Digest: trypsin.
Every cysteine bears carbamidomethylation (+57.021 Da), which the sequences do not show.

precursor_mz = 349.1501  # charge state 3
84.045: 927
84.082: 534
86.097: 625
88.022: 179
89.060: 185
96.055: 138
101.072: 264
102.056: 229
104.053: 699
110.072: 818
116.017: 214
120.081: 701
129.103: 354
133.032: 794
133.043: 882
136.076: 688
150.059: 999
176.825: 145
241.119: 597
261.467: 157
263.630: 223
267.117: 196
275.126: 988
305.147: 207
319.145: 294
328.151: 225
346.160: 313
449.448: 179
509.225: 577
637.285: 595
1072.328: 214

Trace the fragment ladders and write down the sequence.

A neutral mass of 1044.428 Da follows from the precursor at m/z 349.1501 with charge 3+.

b series, reading in from the N-terminus, initial value a proton (1.007):
b2 275.126: +274.119 = possibly H + H
b3 346.160: +71.034 = A
b4 509.225: +163.065 = Y
b5 637.285: +128.060 = Q
Delta (MH+ - H2O - last b): 390.14 = unidentified residues

Putting the steps together: <274.119>AYQ<390.14>. This is not a full sequence.

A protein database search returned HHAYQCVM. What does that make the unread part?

HH weighs 274.118, for the gap of 274.119.
C(cam)VM weighs 390.140, for the gap of 390.14.
Calculated mass 1044.427 Da; observed 1044.428 Da.

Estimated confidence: 0.99
Annotated peaks: 84.045 imm(Q-NH3), 101.072 imm(Q), 104.053 imm(M), 110.072 imm(H), 133.043 imm(C(cam)), 136.076 imm(Y), 150.059 y1, 275.126 b2, 319.145 b5++, 328.151 b3-H2O, 346.160 b3, 509.225 b4, 637.285 b5